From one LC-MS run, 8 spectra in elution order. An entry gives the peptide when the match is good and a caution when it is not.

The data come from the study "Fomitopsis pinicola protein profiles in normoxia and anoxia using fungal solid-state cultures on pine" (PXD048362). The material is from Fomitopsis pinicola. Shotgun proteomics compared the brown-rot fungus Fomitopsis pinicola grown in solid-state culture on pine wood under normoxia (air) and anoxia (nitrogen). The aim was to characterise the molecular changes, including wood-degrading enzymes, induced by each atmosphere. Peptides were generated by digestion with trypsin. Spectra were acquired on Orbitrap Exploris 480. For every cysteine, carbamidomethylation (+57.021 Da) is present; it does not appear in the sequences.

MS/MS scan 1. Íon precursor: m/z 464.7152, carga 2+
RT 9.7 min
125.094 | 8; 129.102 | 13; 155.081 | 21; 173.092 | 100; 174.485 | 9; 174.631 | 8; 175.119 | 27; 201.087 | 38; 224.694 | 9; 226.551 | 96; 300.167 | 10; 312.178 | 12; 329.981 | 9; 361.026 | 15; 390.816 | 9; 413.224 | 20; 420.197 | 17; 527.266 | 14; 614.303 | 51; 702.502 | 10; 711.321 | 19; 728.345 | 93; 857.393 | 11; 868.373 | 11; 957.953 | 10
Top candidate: AENSNTHR
ID confidence: 99%
Elemental formula: C35H57N15O15
Theoretical neutral mass: 927.4159 Da
Precursor error: -0.0 ppm
Ions assigned: 175.119 -> y1 | 312.178 -> y2 | 413.224 -> y3 | 527.266 -> y4 | 614.303 -> y5 | 728.345 -> y6 | 857.393 -> y7 | 201.087 -> b2 | 711.321 -> y6-17 | 420.197 -> y7-18^2 | 173.092 -> a2

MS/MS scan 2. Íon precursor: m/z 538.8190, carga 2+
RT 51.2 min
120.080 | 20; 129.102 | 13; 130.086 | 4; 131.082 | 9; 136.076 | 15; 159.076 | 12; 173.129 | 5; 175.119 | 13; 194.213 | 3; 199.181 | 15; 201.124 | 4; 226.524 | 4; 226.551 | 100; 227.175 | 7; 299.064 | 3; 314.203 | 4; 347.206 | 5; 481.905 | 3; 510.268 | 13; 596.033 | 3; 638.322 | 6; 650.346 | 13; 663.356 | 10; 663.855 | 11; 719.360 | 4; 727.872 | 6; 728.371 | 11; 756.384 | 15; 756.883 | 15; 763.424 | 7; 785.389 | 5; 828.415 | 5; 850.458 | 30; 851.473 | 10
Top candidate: LLSISSTSLR
ID confidence: 90%
Elemental formula: C46H85N13O16
Theoretical neutral mass: 1075.6237 Da
Precursor error: -0.3 ppm
Ions assigned: 175.119 -> y1 | 650.346 -> y6 | 763.424 -> y7 | 850.458 -> y8 | 227.175 -> b2 | 314.203 -> b3 | 199.181 -> a2
Likely interfering peptide: TGEGVREVFQYATR/3 at m/z 538.27, with 159.076 -> b2 | 510.268 -> y4 | 638.322 -> y5 | 785.389 -> y6 | 828.415 -> b8

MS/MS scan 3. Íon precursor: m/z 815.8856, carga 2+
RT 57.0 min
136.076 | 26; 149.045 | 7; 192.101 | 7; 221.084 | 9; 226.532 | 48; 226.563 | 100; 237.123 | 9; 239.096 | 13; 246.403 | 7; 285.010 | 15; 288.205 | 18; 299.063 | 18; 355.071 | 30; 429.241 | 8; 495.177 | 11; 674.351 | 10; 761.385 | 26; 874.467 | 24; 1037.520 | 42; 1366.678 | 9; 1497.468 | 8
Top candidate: YTDDVYLSSSPDLR
ID confidence: 90%
Elemental formula: C71H107N17O27
Theoretical neutral mass: 1629.7522 Da
Precursor error: +2.7 ppm
Ions assigned: 288.205 -> y2 | 674.351 -> y6 | 761.385 -> y7 | 874.467 -> y8 | 495.177 -> b4 | 237.123 -> a2 | 136.076 -> immonium Y

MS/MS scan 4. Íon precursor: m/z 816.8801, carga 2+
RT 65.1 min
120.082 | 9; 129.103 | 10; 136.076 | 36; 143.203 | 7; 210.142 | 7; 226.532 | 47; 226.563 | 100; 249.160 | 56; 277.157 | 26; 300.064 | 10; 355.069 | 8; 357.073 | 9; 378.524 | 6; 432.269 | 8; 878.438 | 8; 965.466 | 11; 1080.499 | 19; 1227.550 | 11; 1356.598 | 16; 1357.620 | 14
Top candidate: YIEFDSSNSSAWVK
ID confidence: 90%
Elemental formula: C74H105N17O25
Theoretical neutral mass: 1631.7468 Da
Precursor error: -0.7 ppm
Ions assigned: 878.438 -> y8 | 965.466 -> y9 | 1080.499 -> y10 | 1227.550 -> y11 | 1356.598 -> y12 | 277.157 -> b2 | 129.103 -> y1-18 | 249.160 -> a2 | 120.082 -> immonium F | 136.076 -> immonium Y

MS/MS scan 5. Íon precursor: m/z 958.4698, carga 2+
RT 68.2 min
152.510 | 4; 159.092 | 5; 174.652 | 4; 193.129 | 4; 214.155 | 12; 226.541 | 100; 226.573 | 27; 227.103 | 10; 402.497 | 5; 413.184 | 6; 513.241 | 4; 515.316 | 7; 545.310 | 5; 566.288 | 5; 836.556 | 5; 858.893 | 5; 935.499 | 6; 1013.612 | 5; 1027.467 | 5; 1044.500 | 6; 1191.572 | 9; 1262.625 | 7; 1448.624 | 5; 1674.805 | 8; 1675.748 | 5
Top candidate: QLPEWAFNQQEINGNK
ID confidence: 90%
Elemental formula: C85H126N24O27
Theoretical neutral mass: 1914.9224 Da
Precursor error: +1.4 ppm
Ions assigned: 545.310 -> y5 | 1262.625 -> y11 | 1674.805 -> y14 | 214.155 -> a2 | 413.184 -> int. PEW | 159.092 -> immonium W

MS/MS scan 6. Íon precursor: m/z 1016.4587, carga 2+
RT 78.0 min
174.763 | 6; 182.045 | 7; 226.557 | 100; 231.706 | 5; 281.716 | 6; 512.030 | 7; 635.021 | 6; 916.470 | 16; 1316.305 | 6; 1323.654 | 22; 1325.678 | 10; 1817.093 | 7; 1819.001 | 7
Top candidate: EGMNYNPYFPGNAISMAR
ID confidence: 60%
Ions assigned: 916.470 -> y9 | 1323.654 -> y12

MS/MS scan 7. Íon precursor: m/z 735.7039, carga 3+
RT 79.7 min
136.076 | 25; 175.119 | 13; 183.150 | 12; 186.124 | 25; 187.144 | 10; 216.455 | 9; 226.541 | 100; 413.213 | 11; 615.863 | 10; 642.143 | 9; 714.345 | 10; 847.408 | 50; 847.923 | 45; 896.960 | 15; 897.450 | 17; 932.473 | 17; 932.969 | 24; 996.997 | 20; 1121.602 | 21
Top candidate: NVQAVPISLEELEREYCR
ID confidence: 60%
Ions assigned: 175.119 -> y1 | 847.408 -> y13^2 | 896.960 -> y14^2 | 932.473 -> y15^2 | 413.213 -> b4 | 186.124 -> a2 | 136.076 -> immonium Y | 932.969 -> y15^2 isotope

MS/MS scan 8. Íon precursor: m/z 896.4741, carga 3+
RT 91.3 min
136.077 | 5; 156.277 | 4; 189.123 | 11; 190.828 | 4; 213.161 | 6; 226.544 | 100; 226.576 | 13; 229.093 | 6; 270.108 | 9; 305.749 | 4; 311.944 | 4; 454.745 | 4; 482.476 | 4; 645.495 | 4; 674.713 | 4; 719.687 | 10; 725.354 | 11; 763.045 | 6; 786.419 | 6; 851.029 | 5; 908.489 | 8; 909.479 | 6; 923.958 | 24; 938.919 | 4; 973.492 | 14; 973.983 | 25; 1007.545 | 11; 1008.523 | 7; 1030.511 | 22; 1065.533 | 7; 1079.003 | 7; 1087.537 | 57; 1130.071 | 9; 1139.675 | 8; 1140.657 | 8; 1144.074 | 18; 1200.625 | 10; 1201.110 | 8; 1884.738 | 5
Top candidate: KGPAPTNLEVPVHDFDEVNNLLVIG
ID confidence: 90%
Elemental formula: C121H191N31O38
Theoretical neutral mass: 2686.3966 Da
Precursor error: +1.4 ppm
Ions assigned: 189.123 -> y2 | 908.489 -> b9 | 454.745 -> b9^2 | 1007.545 -> b10 | 923.958 -> b17^2 | 973.492 -> b18^2 | 1030.511 -> b19^2 | 1087.537 -> b20^2 | 1144.074 -> b21^2 | 1200.625 -> b22^2 | 1079.003 -> b20-17^2